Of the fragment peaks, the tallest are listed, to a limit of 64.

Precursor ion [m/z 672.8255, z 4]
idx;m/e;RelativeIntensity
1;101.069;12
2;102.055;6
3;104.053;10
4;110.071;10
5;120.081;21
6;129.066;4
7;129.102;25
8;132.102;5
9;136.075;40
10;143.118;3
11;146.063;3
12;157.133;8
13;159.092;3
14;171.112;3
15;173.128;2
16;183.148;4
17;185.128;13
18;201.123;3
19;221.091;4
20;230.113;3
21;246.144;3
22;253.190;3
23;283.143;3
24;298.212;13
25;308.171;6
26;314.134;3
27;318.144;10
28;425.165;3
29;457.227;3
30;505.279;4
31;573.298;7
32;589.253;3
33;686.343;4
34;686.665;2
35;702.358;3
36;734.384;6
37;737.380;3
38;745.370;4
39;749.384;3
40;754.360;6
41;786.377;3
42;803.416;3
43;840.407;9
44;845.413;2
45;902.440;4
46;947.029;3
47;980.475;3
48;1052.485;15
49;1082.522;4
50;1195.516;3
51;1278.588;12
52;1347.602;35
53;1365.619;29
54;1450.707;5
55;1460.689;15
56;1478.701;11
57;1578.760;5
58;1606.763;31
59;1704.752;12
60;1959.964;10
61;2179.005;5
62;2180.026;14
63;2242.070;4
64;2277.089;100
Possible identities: {"VAHFTFHPDPESLQYGQTQKMNL": 0.99}
Formula: C121H178N32O36S; Backbone bonds with an ion: 12 of 22; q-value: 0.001; From protein: 2-oxoisovalerate dehydrogenase subunit beta, mitochondrial (Bckdhb, Q6P3A8)
Annotation:
- 132.102: y1
- 246.144: y2
- 505.279: y4
- 734.384: y6
- 1082.522: y9
- 171.112: b2
- 308.171: b3
- 840.407: b7
- 1052.485: b9
- 1278.588: b11
- 1365.619: b12
- 1478.701: b13
- 1606.763: b14
- 845.413: y7-NH3
- 902.440: y8-NH3
- 1347.602: b12-H2O
- 1460.689: b13-H2O
- 143.118: a2
- 1450.707: a13
- 1578.760: a14
- 173.128: int(SL-CO)
- 201.123: int(SL)
- 221.091: int(YG)
- 230.113: int(QT)
- 314.134: int(PES)
- 102.055: imm E
- 104.053: imm M
- 110.071: imm H
- 120.081: imm F
- 136.075: imm Y

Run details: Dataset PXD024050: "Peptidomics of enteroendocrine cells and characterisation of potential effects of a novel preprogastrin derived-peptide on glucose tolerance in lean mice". The sample under study is from Mus musculus. These are peptides measured without any protease digest. Instrument: Q Exactive.